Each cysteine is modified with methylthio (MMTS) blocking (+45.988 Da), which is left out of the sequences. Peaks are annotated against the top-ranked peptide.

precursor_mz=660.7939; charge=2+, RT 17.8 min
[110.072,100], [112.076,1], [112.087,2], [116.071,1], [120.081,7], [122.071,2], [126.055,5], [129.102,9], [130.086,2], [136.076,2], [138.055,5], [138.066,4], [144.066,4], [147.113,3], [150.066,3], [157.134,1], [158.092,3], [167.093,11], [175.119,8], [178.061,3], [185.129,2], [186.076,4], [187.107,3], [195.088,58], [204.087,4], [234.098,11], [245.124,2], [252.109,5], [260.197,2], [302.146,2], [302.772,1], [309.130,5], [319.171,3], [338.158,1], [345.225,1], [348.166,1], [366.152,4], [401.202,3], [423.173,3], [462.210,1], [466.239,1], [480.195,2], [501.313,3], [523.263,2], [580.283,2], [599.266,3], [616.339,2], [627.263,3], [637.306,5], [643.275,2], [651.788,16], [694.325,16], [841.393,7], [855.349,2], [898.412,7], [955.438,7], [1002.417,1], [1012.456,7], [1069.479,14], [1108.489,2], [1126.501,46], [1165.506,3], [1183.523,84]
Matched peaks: 175.119: y1 +R, 319.171: y3 +GS, 466.239: y4 +F, 523.263: y5 +G, 580.283: y6 +G, 637.306: y7 +G, 694.325: y8 +G, 841.393: y9 +F, 898.412: y10 +G, 955.438: y11 +G, 1012.456: y12 +G, 1069.479: y13 +G, 1126.501: y14 +G, 1183.523: y15 +G, 195.088: b2 +HG, 252.109: b3 +G, 309.130: b4 +G, 366.152: b5 +G, 423.173: b6 +G, 480.195: b7 +G, 627.263: b8 +F, 855.349: b12, 1002.417: b13 +F, 158.092: y1-NH3, 245.124: y2-NH3, 302.146: y3-NH3, 1108.489: y14-H2O, 1165.506: y15-H2O, 234.098: b3-H2O, 167.093: a2, 338.158: a5, 599.266: a8, 651.788: parent-H2O^2, 110.072: imm(H), 112.087: imm(R-NH3), 120.081: imm(F)
Interpretation: HGGGGGGFGGGGFGSR
Confidence: confident
PTMs: none
Formula: C55H77N21O18
Monoisotopic mass: 1319.5755 Da
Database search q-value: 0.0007
Taxon: Homo sapiens
Observed mass: 1319.573 Da
Stretches of unproven order: G14-S15

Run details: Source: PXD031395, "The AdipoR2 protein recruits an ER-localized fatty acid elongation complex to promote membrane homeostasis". Organisms in this study: Caenorhabditis elegans and Homo sapiens. Sample details: strain: HEK293; material: cells; extract: anti-HA immunoprecipitate; method: Q Exactive HF, HCD. The proteins had been digested by trypsin. Fragmented using HCD.